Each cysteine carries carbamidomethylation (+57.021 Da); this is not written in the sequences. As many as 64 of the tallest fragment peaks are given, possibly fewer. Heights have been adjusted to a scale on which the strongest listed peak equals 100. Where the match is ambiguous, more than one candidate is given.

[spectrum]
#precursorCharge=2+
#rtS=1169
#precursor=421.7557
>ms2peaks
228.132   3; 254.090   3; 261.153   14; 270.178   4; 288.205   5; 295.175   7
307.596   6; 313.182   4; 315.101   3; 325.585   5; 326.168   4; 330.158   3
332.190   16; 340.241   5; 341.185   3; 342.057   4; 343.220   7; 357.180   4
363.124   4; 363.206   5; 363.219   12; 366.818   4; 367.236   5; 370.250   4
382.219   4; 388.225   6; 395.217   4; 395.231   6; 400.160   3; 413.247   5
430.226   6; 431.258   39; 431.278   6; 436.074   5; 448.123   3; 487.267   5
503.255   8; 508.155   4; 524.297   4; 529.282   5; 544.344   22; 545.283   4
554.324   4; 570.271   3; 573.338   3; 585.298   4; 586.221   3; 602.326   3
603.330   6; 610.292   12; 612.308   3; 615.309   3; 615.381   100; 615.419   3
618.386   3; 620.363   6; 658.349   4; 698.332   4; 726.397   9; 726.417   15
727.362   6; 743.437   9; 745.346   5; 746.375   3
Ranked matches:
- VQALVAGGK (prob. 99%)
Modified residues: none
Monoisotopic mass: 841.5022 Da
Backbone bonds with an ion: 6 of 8
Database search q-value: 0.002
Protein match: Pseudouridine synthase (CCNA_01915, A0A0H3C9F0)
Residues: 24-32
Taxon: Caulobacter vibrioides
Specificity: one end was not made by the enzyme
Order not shown by the fragments: G7-K9
Labelled peaks: 615.38 y(7)+ | 431.26 y(5)+ | 544.34 y(6)+ | 332.19 y(4)+ | 726.42 y(8)-NH3+ | 261.15 y(3)+ | 743.44 y(8)+ | 395.23 b(4)-NH3+ | 413.25 precursor-NH3++ | 228.13 b(2)+

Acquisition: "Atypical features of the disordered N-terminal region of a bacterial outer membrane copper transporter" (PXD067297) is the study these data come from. The origin of the sample is Caulobacter vibrioides NA1000. Sample conditions: strain: NA1000; medium: PYE. Proteins were digested with trypsin. Note that the instrument was timsTOF Pro.